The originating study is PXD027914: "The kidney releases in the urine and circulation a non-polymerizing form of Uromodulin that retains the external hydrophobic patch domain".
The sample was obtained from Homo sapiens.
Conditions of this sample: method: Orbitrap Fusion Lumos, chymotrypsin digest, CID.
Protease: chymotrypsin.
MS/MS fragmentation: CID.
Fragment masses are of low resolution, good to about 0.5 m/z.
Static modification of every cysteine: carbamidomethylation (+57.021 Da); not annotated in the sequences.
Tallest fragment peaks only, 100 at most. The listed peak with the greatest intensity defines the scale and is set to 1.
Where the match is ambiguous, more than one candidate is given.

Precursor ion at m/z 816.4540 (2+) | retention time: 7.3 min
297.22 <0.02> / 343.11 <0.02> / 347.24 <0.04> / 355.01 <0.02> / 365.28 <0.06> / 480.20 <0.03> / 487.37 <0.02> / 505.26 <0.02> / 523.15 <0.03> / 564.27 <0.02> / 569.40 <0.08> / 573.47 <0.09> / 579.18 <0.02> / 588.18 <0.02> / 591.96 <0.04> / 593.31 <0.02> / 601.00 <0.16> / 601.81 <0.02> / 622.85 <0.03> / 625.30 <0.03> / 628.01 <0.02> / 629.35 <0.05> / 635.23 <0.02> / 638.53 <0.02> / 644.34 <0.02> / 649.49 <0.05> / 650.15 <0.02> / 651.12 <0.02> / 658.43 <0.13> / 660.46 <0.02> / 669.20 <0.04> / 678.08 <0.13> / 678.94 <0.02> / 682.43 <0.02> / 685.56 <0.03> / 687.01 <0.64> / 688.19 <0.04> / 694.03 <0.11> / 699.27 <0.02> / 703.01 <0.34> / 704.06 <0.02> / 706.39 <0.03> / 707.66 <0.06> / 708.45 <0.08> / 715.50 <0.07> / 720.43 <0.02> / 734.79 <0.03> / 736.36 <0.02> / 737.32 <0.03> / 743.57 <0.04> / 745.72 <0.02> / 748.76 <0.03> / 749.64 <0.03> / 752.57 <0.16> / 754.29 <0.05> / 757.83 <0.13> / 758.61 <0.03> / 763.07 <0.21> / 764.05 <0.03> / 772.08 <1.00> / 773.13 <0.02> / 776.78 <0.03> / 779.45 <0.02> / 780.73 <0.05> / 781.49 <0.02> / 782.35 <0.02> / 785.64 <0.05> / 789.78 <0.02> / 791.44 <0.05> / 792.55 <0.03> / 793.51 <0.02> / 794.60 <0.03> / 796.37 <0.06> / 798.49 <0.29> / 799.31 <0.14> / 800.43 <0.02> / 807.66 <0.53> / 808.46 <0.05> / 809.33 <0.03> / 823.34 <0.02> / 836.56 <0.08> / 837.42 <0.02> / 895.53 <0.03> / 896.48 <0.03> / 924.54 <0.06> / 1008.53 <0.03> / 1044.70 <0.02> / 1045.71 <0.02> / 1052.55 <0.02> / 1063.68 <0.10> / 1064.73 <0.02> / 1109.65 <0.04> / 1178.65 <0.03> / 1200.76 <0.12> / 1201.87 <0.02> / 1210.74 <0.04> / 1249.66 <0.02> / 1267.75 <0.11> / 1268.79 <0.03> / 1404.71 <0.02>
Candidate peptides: {"KVHGTGKKNLHGDGIA": 0.99}
Chemical formula: C70H118N24O21
Theoretical neutral mass: 1630.8903 Da
Mass error: +1.9 ppm
Share of listed intensity explained: 61%
Cleavages seen: 13 of 15
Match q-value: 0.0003
Protein match: Vesicular integral-membrane protein VIP36 (LMAN2, Q12907)
Location: 119-134
Neutral mass: 1630.893 Da
Specificity: one end was not made by the enzyme
Ion assignments: 347.24 is b3-H2O; 365.28 is b3; 505.26 is b5-H2O; 569.40 is y6; 601.00 is b11(2+); 678.08 is b13-H2O(2+); 682.43 is y7; 687.01 is b13(2+); 694.03 is y14-H2O(2+); 703.01 is y14(2+); 708.45 is b7; 752.57 is y15(2+); 763.07 is b15-H2O(2+); 772.08 is b15(2+); 796.37 is y8; 807.66 is p-H2O(2+); 836.56 is b8; 837.42 is b8 isotope; 924.54 is y9; 1052.55 is y10; 1063.68 is b10; 1064.73 is b10 isotope; 1109.65 is y11; 1200.76 is b11; 1201.87 is b11 isotope; 1210.74 is y12; 1249.66 is y13-H2O; 1267.75 is y13; 1268.79 is y13 isotope